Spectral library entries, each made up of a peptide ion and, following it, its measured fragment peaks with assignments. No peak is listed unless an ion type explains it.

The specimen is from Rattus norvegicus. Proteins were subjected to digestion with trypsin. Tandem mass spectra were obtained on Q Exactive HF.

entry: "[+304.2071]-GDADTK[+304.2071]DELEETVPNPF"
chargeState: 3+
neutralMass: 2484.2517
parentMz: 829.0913
ms2:
  - {mz: 120.081, intensity: 5, assignment: "imm. F"}
  - {mz: 184.108, intensity: 5, assignment: "internal PN-CO"}
  - {mz: 212.103, intensity: 26, assignment: "internal PN"}
  - {mz: 263.139, intensity: 100, assignment: "y2+"}
  - {mz: 305.214, intensity: 6, assignment: "tag ion"}
  - {mz: 474.235, intensity: 18, assignment: "y4+"}
  - {mz: 477.263, intensity: 7, assignment: "b2+"}
  - {mz: 663.327, intensity: 11, assignment: "b4+"}
  - {mz: 1196.677, intensity: 11, assignment: "b6+"}
  - {mz: 1311.704, intensity: 26, assignment: "b7+"}
  - {mz: 1440.747, intensity: 44, assignment: "b8+"}
  - {mz: 1553.831, intensity: 32, assignment: "b9+"}
  - {mz: 1682.872, intensity: 36, assignment: "b10+"}
  - {mz: 1783.919, intensity: 9, assignment: "a11+"}
  - {mz: 1811.915, intensity: 52, assignment: "b11+"}
  - {mz: 1884.969, intensity: 13, assignment: "a12+"}
  - {mz: 1894.953, intensity: 78, assignment: "b12-H2O+"}
  - {mz: 1912.963, intensity: 53, assignment: "b12+"}
  - {mz: 1984.035, intensity: 9, assignment: "a13+"}
  - {mz: 1994.021, intensity: 16, assignment: "b13-H2O+"}
  - {mz: 2012.032, intensity: 10, assignment: "b13+"}
Reliability: confident

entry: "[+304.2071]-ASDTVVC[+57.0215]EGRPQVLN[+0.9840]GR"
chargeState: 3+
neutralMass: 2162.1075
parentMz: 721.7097
ms2:
  - {mz: 175.119, intensity: 6, assignment: "y1+"}
  - {mz: 215.114, intensity: 2, assignment: "y2-NH3+"}
  - {mz: 232.140, intensity: 48, assignment: "y2+"}
  - {mz: 330.141, intensity: 2, assignment: "y3-NH3+"}
  - {mz: 347.167, intensity: 10, assignment: "y3+"}
  - {mz: 376.251, intensity: 2, assignment: "b1+"}
  - {mz: 578.310, intensity: 5, assignment: "b3+"}
  - {mz: 679.358, intensity: 6, assignment: "b4+"}
  - {mz: 778.426, intensity: 7, assignment: "b5+"}
  - {mz: 784.432, intensity: 12, assignment: "y7+"}
  - {mz: 877.495, intensity: 4, assignment: "b6+"}
  - {mz: 894.438, intensity: 2, assignment: "y16++"}
  - {mz: 980.532, intensity: 2, assignment: "y9-NH3+"}
  - {mz: 997.553, intensity: 5, assignment: "y9+"}
  - {mz: 1269.601, intensity: 6, assignment: "y11-NH3+"}
  - {mz: 1368.670, intensity: 4, assignment: "y12-NH3+"}
  - {mz: 1379.693, intensity: 5, assignment: "b10+"}
  - {mz: 1585.811, intensity: 16, assignment: "y14+"}
  - {mz: 1604.801, intensity: 2, assignment: "b12+"}
  - {mz: 1675.875, intensity: 4, assignment: "a13+"}
  - {mz: 1703.870, intensity: 5, assignment: "b13+"}
  - {mz: 1770.843, intensity: 10, assignment: "y16-NH3+"}
  - {mz: 1788.955, intensity: 2, assignment: "a14+"}
  - {mz: 1816.954, intensity: 6, assignment: "b14+"}
  - {mz: 1931.980, intensity: 31, assignment: "b15+"}
  - {mz: 2163.114, intensity: 100, assignment: "parent+"}
Reliability: confident

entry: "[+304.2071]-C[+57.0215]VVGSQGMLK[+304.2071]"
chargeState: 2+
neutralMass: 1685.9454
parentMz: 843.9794
ms2:
  - {mz: 305.214, intensity: 6, assignment: "tag ion"}
  - {mz: 437.250, intensity: 2, assignment: "a1+"}
  - {mz: 451.320, intensity: 17, assignment: "y1+"}
  - {mz: 465.245, intensity: 13, assignment: "b1+"}
  - {mz: 536.318, intensity: 5, assignment: "a2+"}
  - {mz: 564.313, intensity: 15, assignment: "b2+"}
  - {mz: 564.403, intensity: 7, assignment: "y2+"}
  - {mz: 635.387, intensity: 3, assignment: "a3+"}
  - {mz: 663.382, intensity: 16, assignment: "b3+"}
  - {mz: 695.445, intensity: 3, assignment: "y3+"}
  - {mz: 720.405, intensity: 5, assignment: "b4+"}
  - {mz: 752.466, intensity: 11, assignment: "y4+"}
  - {mz: 807.435, intensity: 6, assignment: "b5+"}
  - {mz: 863.498, intensity: 2, assignment: "y5-NH3+"}
  - {mz: 880.524, intensity: 4, assignment: "y5+"}
  - {mz: 917.483, intensity: 2, assignment: "b6-H2O+"}
  - {mz: 935.493, intensity: 7, assignment: "b6+"}
  - {mz: 967.557, intensity: 5, assignment: "y6+"}
  - {mz: 992.515, intensity: 7, assignment: "b7+"}
  - {mz: 1024.578, intensity: 20, assignment: "y7+"}
  - {mz: 1095.562, intensity: 3, assignment: "a8+"}
  - {mz: 1123.555, intensity: 11, assignment: "b8+"}
  - {mz: 1123.649, intensity: 10, assignment: "y8+"}
  - {mz: 1222.715, intensity: 5, assignment: "y9+"}
  - {mz: 1236.641, intensity: 9, assignment: "b9+"}
  - {mz: 1686.953, intensity: 100, assignment: "parent+"}
Reliability: confident